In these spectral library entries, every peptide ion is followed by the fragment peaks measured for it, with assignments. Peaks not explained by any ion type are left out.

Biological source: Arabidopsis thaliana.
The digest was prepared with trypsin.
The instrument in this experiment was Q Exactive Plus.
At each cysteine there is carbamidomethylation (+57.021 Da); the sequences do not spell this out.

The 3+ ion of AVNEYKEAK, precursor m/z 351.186
74.061 17 y1++
84.045 12 imm E-H2O
84.081 91 imm K-NH3
87.056 15 imm N
102.056 14 imm E
129.103 100 y1-H2O
130.086 22 y1-NH3
136.076 21 imm Y
143.118 85 a2
147.113 31 y1
171.113 15 b2
200.139 9 y2-H2O
201.123 10 y2-NH3
218.150 16 y2
347.193 10 y3
375.195 9 y6-H2O++
441.221 15 y7++
638.349 18 y5
767.389 9 y6
Match probability: 99%

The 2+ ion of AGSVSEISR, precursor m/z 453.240
72.082 49 imm V
84.045 7 imm E-H2O
86.097 45 imm L/I
101.071 10 a2
102.056 9 imm E
112.087 6 imm R-NH3
129.066 19 b2
158.092 5 y1-NH3
175.119 51 y1
198.088 12 b3-H2O
216.098 15 b3
262.152 9 y2
297.155 7 b4-H2O
375.235 14 y3
380.203 11 y7-H2O++
444.235 21 prec-H2O++
504.276 20 y4
591.310 100 y5
690.373 17 y6
777.404 12 y7
834.425 8 y8
Match probability: 99%